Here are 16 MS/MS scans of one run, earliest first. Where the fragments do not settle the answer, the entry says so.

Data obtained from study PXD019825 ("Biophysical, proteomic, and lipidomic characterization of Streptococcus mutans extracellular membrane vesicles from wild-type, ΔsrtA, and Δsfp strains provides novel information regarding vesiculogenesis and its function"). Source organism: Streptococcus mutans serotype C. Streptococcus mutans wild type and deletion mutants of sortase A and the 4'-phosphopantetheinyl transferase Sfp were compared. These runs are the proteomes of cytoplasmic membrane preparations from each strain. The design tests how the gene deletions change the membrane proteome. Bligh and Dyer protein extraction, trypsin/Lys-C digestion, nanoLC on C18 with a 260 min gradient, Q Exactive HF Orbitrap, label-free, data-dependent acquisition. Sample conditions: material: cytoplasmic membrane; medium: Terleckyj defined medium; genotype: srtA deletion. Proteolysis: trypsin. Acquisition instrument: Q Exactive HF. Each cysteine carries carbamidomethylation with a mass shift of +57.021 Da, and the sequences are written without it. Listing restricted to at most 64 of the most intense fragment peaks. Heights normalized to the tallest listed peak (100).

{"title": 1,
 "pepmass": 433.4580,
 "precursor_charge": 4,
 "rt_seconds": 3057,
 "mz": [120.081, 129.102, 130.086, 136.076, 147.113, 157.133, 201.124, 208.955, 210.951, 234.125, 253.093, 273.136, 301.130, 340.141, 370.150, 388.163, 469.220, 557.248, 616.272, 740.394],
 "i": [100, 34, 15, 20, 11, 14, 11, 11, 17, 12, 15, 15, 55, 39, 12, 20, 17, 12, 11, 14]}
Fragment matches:
* 147.113 = y1 +K
* 740.394 = y6
* 301.130 = b2 +HY
* 388.163 = b3 +S
* 616.272 = b5 +VE
* 129.102 = y1-18
* 130.086 = y1-17
* 370.150 = b3-18
* 469.220 = b4-18
* 273.136 = a2
* 253.093 = internal HD
* 120.081 = imm. F
* 136.076 = imm. Y
Proposed peptides: {"HYSVENFNLDIHDK": "probable"}
Monoisotopic mass: 1729.8060 Da | Source protein: Sn-glycerol-3-phosphate ABC transporter ATP-binding protein UgpC (ugpC, A0AAX1K3J9) | Position in protein: 18-31 | Neutral mass: 1729.803 Da

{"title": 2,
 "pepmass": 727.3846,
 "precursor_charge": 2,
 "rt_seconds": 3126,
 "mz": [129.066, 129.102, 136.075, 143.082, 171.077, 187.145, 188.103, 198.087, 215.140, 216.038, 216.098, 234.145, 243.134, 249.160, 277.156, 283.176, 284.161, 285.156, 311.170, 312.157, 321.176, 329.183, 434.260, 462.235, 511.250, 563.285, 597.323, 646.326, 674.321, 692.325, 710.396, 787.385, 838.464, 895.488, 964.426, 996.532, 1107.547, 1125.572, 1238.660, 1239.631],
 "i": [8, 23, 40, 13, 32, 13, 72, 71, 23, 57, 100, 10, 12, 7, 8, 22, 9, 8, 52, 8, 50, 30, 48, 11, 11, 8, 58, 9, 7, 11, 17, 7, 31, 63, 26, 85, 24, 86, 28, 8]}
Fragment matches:
* 234.145 = y2 +SK
* 321.176 = y3 +S
* 434.260 = y4 +I
* 597.323 = y5 +Y
* 838.464 = y8 +GAL
* 895.488 = y9 +G
* 996.532 = y10 +T
* 1125.572 = y11 +E
* 563.285 = y11^2+
* 1238.660 = y12 +I
* 216.098 = b2 +NT
* 329.183 = b3 +I
* 129.102 = y1-18
* 198.087 = b2-18
* 311.170 = b3-18
* 312.157 = b3-17
* 188.103 = a2
* 129.066 = internal GA
* 187.145 = internal TI-28
* 215.140 = internal TI
* 243.134 = internal IE
* 249.160 = internal LY-28
* 277.156 = internal LY
* 136.075 = imm. Y
Proposed peptides: {"NTIETGGALYISSK": "probable"}
Monoisotopic mass: 1452.7460 Da | Source protein: Carbohydrate-binding domain-containing protein (IGS65_007965, A0AAX1K1I4) | Position in protein: 263-276 | Neutral mass: 1452.755 Da

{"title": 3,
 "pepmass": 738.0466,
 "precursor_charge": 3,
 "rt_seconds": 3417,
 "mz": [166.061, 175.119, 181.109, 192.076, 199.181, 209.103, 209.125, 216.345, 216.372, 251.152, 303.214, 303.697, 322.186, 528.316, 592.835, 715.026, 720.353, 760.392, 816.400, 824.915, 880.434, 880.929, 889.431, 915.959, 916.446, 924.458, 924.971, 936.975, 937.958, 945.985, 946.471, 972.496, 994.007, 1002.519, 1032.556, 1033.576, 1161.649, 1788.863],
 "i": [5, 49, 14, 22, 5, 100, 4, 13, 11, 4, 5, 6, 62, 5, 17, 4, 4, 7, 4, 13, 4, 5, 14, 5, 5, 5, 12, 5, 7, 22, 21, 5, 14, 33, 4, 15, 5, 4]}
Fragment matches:
* 175.119 = y1 +R
* 528.316 = y9^2+
* 592.835 = y10^2+ +E
* 760.392 = y13^2+ +GYD
* 824.915 = y14^2+ +E
* 889.431 = y15^2+ +E
* 945.985 = y16^2+ +I
* 1002.519 = y17^2+ +L
* 209.103 = b2 +AH
* 322.186 = b3 +L
* 816.400 = y14-17^2+
* 880.434 = y15-18^2+
* 880.929 = y15-17^2+
* 936.975 = y16-18^2+
* 994.007 = y17-17^2+
* 181.109 = a2
* 251.152 = internal HL
Proposed peptides: {"AHLIEEGYDEAMGVRPLRR": "probable"}
Monoisotopic mass: 2211.1219 Da | Source protein: ATP-dependent Clp protease ATP-binding subunit (IGS65_003420, A0AAX1K4C1) | Position in protein: 646-664 | Neutral mass: 2211.118 Da

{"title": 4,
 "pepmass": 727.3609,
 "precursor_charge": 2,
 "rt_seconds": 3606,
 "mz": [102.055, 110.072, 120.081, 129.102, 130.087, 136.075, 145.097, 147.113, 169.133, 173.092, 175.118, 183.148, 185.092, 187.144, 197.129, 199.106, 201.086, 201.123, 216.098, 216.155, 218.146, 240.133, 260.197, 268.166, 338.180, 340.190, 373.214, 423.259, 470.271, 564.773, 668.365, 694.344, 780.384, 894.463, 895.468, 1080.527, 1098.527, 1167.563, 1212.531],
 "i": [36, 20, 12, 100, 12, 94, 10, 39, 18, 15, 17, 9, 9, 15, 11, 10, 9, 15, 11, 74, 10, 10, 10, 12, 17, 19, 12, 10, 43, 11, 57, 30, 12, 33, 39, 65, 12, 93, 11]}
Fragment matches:
* 147.113 = y1 +K
* 260.197 = y2 +I
* 423.259 = y3 +Y
* 780.384 = y6 +NNE
* 1212.531 = y9 +DWM
* 129.102 = y1-18
* 130.087 = y1-17
* 340.190 = b3-17
* 102.055 = imm. E
* 136.075 = imm. Y
Proposed peptides: {"KLDWMNNEYIK": "secure"}
Monoisotopic mass: 1452.7071 Da | Source protein: Glutamate--tRNA ligase (gltX, Q8DVX9) | Position in protein: 323-333 | Neutral mass: 1452.707 Da

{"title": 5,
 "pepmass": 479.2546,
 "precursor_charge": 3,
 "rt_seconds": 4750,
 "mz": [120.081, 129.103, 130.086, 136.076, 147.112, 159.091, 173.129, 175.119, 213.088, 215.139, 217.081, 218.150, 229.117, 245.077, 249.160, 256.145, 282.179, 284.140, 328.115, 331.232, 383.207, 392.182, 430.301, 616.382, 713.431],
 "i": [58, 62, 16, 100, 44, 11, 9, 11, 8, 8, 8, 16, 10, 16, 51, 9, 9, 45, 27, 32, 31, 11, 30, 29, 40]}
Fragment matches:
* 147.112 = y1 +K
* 218.150 = y2 +A
* 331.232 = y3 +L
* 430.301 = y4 +V
* 616.382 = y5 +W
* 713.431 = y6 +P
* 392.182 = b3 +YID
* 129.103 = y1-18
* 130.086 = y1-17
* 249.160 = a2
* 217.081 = internal DE-28
* 229.117 = internal ID
* 245.077 = internal DE
* 256.145 = internal PW-28
* 284.140 = internal PW
* 383.207 = internal PWV
* 136.076 = imm. Y
* 159.091 = imm. W
Proposed peptides: {"YIDETTPWVLAK": "secure"}
Monoisotopic mass: 1434.7395 Da | Source protein: Methionine--tRNA ligase (metG, A0AAX1K2M5) | Position in protein: 436-447 | Neutral mass: 1434.742 Da

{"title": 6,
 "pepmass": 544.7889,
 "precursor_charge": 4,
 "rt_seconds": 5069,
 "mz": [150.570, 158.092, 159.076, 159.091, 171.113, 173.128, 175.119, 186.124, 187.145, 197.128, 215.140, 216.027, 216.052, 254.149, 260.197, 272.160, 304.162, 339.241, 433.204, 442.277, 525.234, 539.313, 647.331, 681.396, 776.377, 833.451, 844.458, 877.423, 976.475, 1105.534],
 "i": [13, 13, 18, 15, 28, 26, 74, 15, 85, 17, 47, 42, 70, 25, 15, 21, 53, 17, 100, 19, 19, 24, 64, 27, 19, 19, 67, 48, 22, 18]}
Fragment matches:
* 175.119 = y1 +R
* 304.162 = y2 +E
* 433.204 = y3 +E
* 647.331 = y5 +TL
* 776.377 = y6 +E
* 877.423 = y7 +T
* 1105.534 = y9 +EV
* 171.113 = b2 +GL
* 272.160 = b3 +T
* 158.092 = y1-17
* 254.149 = b3-18
* 539.313 = b6-18
* 186.124 = internal GK
* 187.145 = internal LT-28
* 197.128 = internal LT-18
* 215.140 = internal LT
Proposed peptides: {"GLTITAITDGKEVTETLEER": "probable"}
Monoisotopic mass: 2175.1271 Da | Source protein: DNA-directed RNA polymerase subunit beta' (rpoC, Q8DS47) | Position in protein: 824-843 | Neutral mass: 2175.126 Da

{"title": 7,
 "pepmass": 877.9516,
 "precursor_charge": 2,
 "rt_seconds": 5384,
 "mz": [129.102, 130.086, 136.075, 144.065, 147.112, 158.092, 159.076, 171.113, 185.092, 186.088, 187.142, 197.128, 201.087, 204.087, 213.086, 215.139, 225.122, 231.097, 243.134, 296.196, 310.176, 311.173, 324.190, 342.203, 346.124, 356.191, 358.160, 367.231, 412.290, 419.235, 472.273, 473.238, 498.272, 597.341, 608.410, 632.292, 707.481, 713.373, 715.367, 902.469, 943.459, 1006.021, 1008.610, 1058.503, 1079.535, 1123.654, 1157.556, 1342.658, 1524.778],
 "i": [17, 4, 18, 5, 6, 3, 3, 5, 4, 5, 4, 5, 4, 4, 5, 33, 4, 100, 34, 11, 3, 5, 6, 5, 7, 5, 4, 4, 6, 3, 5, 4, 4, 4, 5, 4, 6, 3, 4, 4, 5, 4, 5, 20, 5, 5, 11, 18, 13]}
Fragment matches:
* 147.112 = y1 +K
* 310.176 = y2 +Y
* 473.238 = y3 +Y
* 715.367 = y5 +EI
* 1058.503 = y8 +DID
* 1342.658 = y11 +NAV
* 243.134 = b2 +EL
* 342.203 = b3 +V
* 129.102 = y1-18
* 130.086 = y1-17
* 225.122 = b2-18
* 324.190 = b3-18
* 215.139 = a2
* 356.191 = internal VANA
* 358.160 = internal IDE
* 136.075 = imm. Y
Proposed peptides: {"ELVANAVDIDEIYYK": "probable"}
Monoisotopic mass: 1753.8774 Da | Neutral mass: 1753.889 Da

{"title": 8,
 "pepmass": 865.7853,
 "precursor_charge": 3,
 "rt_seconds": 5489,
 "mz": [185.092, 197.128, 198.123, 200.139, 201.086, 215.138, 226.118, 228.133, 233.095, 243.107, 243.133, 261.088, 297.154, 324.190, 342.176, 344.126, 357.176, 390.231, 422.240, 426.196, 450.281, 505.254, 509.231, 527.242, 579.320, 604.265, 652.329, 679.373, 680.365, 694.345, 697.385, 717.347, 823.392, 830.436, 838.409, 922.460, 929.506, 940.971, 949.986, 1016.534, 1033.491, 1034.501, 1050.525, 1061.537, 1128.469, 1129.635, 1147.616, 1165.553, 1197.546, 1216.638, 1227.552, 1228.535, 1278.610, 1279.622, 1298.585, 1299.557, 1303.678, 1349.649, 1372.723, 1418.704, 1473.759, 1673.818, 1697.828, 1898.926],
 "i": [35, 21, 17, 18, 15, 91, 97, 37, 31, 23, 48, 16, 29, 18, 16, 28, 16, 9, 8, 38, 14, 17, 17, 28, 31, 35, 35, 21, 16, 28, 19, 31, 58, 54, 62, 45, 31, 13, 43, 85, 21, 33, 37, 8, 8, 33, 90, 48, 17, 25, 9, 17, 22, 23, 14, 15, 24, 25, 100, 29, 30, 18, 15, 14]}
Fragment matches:
* 390.231 = y3 +KDK
* 505.254 = y4 +D
* 652.329 = y5 +F
* 838.409 = y6 +W
* 1147.616 = y9 +PVI
* 1372.723 = y11 +PQ
* 1473.759 = y12 +T
* 949.986 = y16^2+
* 243.133 = b2 +EL
* 697.385 = b6
* 940.971 = y16-18^2+
* 324.190 = b3-18
* 679.373 = b6-18
* 680.365 = b6-17
* 215.138 = a2
* 297.154 = internal PQA
* 342.176 = internal VQN
* 422.240 = internal PQPV
* 426.196 = internal PQAE
* 527.242 = internal PQAET
Proposed peptides: {"ELVQNLPQAETPQPVIWFDKDK": "probable"}
Monoisotopic mass: 2594.3381 Da | Source protein: Oxalate decarboxylase family bicupin (IGS65_008370, A0AAX1K1N7) | Position in protein: 367-388 | Neutral mass: 2594.334 Da
Further peaks fit a co-eluting peptide: EMTLNDGHTFVALDQVEDEFKR [z=3] - b2 261.088, y3 450.281, y4 579.320, y6 823.392, y7 922.460, y8 1050.525, y9 1165.553

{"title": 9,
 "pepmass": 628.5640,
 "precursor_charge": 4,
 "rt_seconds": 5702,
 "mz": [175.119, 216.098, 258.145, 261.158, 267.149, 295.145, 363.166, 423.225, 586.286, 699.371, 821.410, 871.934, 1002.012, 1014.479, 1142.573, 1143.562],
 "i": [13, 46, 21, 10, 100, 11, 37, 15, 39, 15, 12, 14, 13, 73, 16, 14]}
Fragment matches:
* 423.225 = y3 +FEK
* 586.286 = y4 +Y
* 699.371 = y5 +L
* 1014.479 = y8 +DAE
* 295.145 = b2 +FF
* 258.145 = y2-18
* 267.149 = a2
* 216.098 = internal SQ
* 261.158 = internal FI
* 363.166 = internal FSQ
Proposed peptides: {"FFSQFIKEDNIKDAELYFEK": "probable"}
Monoisotopic mass: 2510.2369 Da | Source protein: VTT domain-containing protein (IGS65_009030, A0AAX1K229) | Position in protein: 101-120 | Neutral mass: 2510.227 Da

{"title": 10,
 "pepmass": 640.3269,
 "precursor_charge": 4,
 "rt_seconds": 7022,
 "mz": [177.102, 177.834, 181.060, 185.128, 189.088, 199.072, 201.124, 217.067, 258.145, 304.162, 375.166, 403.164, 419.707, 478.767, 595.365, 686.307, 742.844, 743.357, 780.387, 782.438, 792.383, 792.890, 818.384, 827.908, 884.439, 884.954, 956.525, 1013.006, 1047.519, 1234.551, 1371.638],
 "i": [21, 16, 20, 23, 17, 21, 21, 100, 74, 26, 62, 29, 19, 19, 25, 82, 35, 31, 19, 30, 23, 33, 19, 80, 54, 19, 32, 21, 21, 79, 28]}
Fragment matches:
* 304.162 = y2 +ER
* 818.384 = y6
* 1234.551 = y10
* 1371.638 = y11 +H
* 686.307 = y11^2+
* 742.844 = y12^2+ +L
* 792.383 = y13^2+ +V
* 827.908 = y14^2+ +A
* 884.439 = y15^2+ +I
* 1013.006 = y18^2+ +SGL
* 199.072 = b2-18
* 403.164 = b4-18
* 189.088 = a2
* 185.128 = internal IA
* 201.124 = internal IS
* 258.145 = internal EK
* 792.890 = y13^2+ isotope
Proposed peptides: {"ESGFISGLIAVLHDATEQEKEER": "probable"}
Monoisotopic mass: 2557.2660 Da | Source protein: histidine kinase (vicK, A0AAX1K2Z0) | Position in protein: 184-206 | Neutral mass: 2557.278 Da

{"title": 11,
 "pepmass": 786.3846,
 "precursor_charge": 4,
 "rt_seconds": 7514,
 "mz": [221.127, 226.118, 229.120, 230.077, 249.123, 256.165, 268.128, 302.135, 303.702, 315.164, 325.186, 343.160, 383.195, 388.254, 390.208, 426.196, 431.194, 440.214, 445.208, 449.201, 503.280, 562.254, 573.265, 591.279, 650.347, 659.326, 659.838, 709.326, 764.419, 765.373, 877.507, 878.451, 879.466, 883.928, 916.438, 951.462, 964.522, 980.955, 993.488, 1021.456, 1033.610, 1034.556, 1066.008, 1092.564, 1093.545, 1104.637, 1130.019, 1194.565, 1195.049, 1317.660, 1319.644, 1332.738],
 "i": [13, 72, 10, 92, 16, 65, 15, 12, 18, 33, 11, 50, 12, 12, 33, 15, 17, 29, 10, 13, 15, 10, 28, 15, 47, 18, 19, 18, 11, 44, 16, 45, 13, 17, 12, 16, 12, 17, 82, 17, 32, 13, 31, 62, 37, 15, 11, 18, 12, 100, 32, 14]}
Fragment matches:
* 390.208 = y4
* 562.254 = y6 +GD
* 709.326 = y7 +F
* 951.462 = y9 +NK
* 916.438 = y17^2+
* 980.955 = y18^2+ +E
* 1066.008 = y20^2+ +AV
* 1194.565 = y22^2+ +EQ
* 256.165 = b3 +GVV
* 1319.644 = b25^2+
Proposed peptides: {"GVVVAETVEQAVEAAHEMLLDNKFGDSGAR": "probable"}
Monoisotopic mass: 3141.5401 Da | Source protein: Phosphoribosylamine--glycine ligase (purD, A0AAX1K244) | Position in protein: 153-182 | Neutral mass: 3141.509 Da

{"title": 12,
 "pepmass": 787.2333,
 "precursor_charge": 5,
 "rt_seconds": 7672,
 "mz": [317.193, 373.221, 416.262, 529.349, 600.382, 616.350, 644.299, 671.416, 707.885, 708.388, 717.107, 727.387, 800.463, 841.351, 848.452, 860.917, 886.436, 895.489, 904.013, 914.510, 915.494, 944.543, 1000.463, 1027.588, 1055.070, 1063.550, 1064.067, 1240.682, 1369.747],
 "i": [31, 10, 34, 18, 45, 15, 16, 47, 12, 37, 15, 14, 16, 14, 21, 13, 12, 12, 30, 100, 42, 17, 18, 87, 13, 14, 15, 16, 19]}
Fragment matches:
* 317.193 = y3 +AAR
* 416.262 = y4 +V
* 529.349 = y5 +L
* 600.382 = y6 +A
* 671.416 = y7 +A
* 800.463 = y8 +E
* 914.510 = y9 +N
* 1027.588 = y10 +L
* 1240.682 = y12 +NV
* 1369.747 = y13 +E
* 1063.550 = y21^2+
* 904.013 = b17^2+
* 1055.070 = y21-17^2+
* 895.489 = b17-17^2+
Proposed peptides: {"NKPLASDVNLKVVAQQTPGFVGADLENVLNEAALVAAR": "probable"}
Monoisotopic mass: 3931.1167 Da | Source protein: ATP-dependent zinc metalloprotease FtsH (ftsH, A0AAX1K1F0) | Position in protein: 371-408 | Neutral mass: 3931.130 Da

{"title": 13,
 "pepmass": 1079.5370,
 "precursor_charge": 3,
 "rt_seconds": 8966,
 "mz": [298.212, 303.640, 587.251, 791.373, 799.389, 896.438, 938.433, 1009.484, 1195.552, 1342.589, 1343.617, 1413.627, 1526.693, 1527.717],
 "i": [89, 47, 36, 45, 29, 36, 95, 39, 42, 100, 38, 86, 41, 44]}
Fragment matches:
* 791.373 = y7
* 938.433 = y8 +F
* 1009.484 = y9 +A
* 1195.552 = y11 +DA
* 1342.589 = y12 +F
* 1413.627 = y13 +A
* 298.212 = b3 +ALL
* 799.389 = b8
Proposed peptides: {"ALLMGSEPVLANSENAILAFDAAFNAEQAMK": "probable"}
Monoisotopic mass: 3235.5893 Da | Source protein: DNA-directed DNA polymerase (dnaX, A0AAX1K2P3) | Position in protein: 451-481 | Neutral mass: 3235.589 Da

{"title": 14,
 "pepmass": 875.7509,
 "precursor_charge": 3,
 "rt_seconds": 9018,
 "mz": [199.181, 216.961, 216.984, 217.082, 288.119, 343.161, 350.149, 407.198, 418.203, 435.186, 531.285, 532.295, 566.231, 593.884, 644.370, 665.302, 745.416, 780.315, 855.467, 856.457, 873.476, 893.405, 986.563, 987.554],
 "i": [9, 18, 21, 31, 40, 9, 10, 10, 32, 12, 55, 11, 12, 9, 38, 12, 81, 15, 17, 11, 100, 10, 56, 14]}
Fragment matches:
* 418.203 = y3 +NER
* 531.285 = y4 +L
* 644.370 = y5 +I
* 745.416 = y6 +T
* 873.476 = y7 +Q
* 986.563 = y8 +I
* 217.082 = b2 +TD
* 288.119 = b3 +A
* 435.186 = b4 +F
* 566.231 = b5 +M
* 665.302 = b6 +V
* 780.315 = b7 +D
* 893.405 = b8 +I
* 855.467 = y7-18
* 856.457 = y7-17
* 343.161 = internal DIN
Proposed peptides: {"TDAFMVDINDDSSDIIQTILNER": "secure"}
Monoisotopic mass: 2624.2276 Da | Neutral mass: 2624.231 Da

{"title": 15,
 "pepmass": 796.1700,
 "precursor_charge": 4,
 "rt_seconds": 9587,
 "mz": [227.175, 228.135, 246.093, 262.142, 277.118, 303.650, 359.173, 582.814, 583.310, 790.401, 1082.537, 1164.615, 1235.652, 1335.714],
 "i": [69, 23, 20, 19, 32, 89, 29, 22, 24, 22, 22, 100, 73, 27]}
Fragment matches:
* 262.142 = y2 +DK
* 1164.615 = y10
* 582.814 = y10^2+
* 1235.652 = y11 +A
* 227.175 = b2 +II
* 1082.537 = b10-18
* 228.135 = internal NL
* 277.118 = internal FE
* 359.173 = internal LMN
Proposed peptides: {"IIIAQDVESMFELMNLVAPEHLEIAIDK": "uncertain"}
Neutral mass: 3180.651 Da

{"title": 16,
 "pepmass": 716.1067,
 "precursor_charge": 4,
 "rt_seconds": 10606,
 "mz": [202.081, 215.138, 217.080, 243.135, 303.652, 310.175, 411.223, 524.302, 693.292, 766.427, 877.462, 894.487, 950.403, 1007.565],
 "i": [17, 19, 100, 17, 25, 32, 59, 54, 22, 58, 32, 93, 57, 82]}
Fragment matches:
* 310.175 = y2 +YK
* 411.223 = y3 +T
* 524.302 = y4 +L
* 766.427 = y6 +EI
* 894.487 = y7 +Q
* 1007.565 = y8 +L
* 693.292 = b6
* 950.403 = b8 +WA
* 877.462 = y7-17
* 202.081 = internal SN
* 215.138 = internal LT
* 243.135 = internal LE
Proposed peptides: {"FGEMEVWALEAYGASNVLQEILTYK": "probable"}
Monoisotopic mass: 2860.3993 Da | Source protein: DNA-directed RNA polymerase subunit beta (rpoB, Q8DS46) | Position in protein: 1071-1095 | Neutral mass: 2860.398 Da